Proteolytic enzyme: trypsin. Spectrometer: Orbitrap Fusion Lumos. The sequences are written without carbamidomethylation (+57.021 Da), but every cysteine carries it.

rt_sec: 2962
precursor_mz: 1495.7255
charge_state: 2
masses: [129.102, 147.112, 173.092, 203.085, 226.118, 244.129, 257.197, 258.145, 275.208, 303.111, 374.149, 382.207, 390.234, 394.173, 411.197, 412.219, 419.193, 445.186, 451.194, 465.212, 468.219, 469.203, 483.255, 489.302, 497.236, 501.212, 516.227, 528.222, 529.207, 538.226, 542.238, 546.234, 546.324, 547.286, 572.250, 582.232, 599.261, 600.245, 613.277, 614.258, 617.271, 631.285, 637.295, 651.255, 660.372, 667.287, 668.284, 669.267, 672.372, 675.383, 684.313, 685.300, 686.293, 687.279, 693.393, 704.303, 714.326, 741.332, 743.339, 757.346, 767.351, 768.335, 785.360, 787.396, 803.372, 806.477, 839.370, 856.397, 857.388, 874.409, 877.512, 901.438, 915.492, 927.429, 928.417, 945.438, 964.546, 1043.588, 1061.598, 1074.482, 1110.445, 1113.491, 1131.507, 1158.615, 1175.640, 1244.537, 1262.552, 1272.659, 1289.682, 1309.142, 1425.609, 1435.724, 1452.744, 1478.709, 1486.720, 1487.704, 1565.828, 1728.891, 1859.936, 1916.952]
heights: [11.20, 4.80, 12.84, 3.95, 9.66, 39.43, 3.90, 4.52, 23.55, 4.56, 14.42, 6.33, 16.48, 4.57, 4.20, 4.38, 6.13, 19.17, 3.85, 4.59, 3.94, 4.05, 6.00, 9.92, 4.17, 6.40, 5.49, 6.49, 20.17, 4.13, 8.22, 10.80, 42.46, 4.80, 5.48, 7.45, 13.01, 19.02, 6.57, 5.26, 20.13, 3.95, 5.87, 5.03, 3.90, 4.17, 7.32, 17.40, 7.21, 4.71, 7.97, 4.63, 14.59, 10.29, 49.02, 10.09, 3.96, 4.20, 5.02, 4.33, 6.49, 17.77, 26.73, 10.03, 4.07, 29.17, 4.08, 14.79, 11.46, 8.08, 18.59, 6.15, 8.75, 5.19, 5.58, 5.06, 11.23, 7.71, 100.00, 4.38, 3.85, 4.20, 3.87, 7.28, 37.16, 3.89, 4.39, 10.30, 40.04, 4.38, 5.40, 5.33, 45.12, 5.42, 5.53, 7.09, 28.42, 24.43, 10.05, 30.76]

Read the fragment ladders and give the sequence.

Taking the precursor at m/z 1495.7255 with its charge of 2+, we get a neutral mass of 2989.436 Da.

The y series is read from the C-terminus and starts from water plus a proton (19.018):
y1 147.112: +128.094 = K
y2 275.208: +128.096 = K
y3 390.234: +115.026 = D
y4 489.302: +99.068 = V
y5 546.324: +57.022 = G
y6 693.393: +147.069 = F
y7 806.477: +113.084 = L/I
y8 877.512: +71.035 = A
y9 964.546: +87.034 = S
y10 1061.598: +97.052 = P
y11 1175.640: +114.042 = N
y12 1289.682: +114.042 = N
y13 1452.744: +163.062 = Y
y14 1565.828: +113.084 = L/I
y15 1728.891: +163.063 = Y
y16 1859.936: +131.045 = M
y17 1916.952: +57.016 = G
Last y -> MH+ (whole peptide): 1073.49 = residues left unassigned

b ladder, read from the N-terminal end, beginning with a proton (1.007):
b2 173.092: +172.085 = possibly A + T
b3 244.129: +71.037 = A
b? 546.234: +302.105 = residues left unassigned
b? 617.271: +71.037 = A
b? 704.303: +87.032 = S
b? 803.372: +99.069 = V
b? 874.409: +71.037 = A
b? 945.438: +71.029 = A
b? 1074.482: +129.044 = E
b? 1131.507: +57.025 = G
b? 1262.552: +131.045 = M
b? 1425.609: +163.057 = Y

That gives [gap 172.085]A[gap 302.105]ASVAAEGMYLYNNPSALFGVDKK; these steps do not settle the rest. Leu and Ile weigh the same, so both are written L.

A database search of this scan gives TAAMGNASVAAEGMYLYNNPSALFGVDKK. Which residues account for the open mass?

TA accounts for the 172.085 gap (calc. 172.085).
MGN accounts for the 302.105 gap (calc. 302.105).
Its calculated mass is 2989.431 Da, and the precursor gives 2989.436.

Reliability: almost certain
Assignments: 147.11 y1 | 275.21 y2 | 390.23 y3 | 489.30 y4 | 546.32 y5 | 693.39 y6 | 806.48 y7 | 877.51 y8 | 964.55 y9 | 1061.60 y10 | 1175.64 y11 | 1289.68 y12 | 1452.74 y13 | 1565.83 y14 | 1728.89 y15 | 1859.94 y16 | 1916.95 y17 | 173.09 b2 | 244.13 b3 | 546.23 b6 | 617.27 b7 | 704.30 b8 | 803.37 b9 | 874.41 b10 | 945.44 b11 | 1074.48 b12 | 1131.51 b13 | 1262.55 b14 | 1425.61 b15 | 129.10 y1-H2O | 257.20 y2-H2O | 675.38 y6-H2O | 1043.59 y10-H2O | 1158.62 y11-NH3 | 1272.66 y12-NH3 | 1435.72 y13-NH3 | 226.12 b3-H2O | 528.22 b6-H2O | 529.21 b6-NH3 | 599.26 b7-H2O | 600.25 b7-NH3 | 686.29 b8-H2O | 687.28 b8-NH3 | 785.36 b9-H2O | 856.40 b10-H2O | 857.39 b10-NH3 | 927.43 b11-H2O | 928.42 b11-NH3 | 1113.49 b13-H2O | 1244.54 b14-H2O | 1486.72 precursor-H2O(2+) | 203.09 internal AM | 258.15 internal ASV | 303.11 internal MGN | 374.15 internal AMGN | 419.19 internal FGVD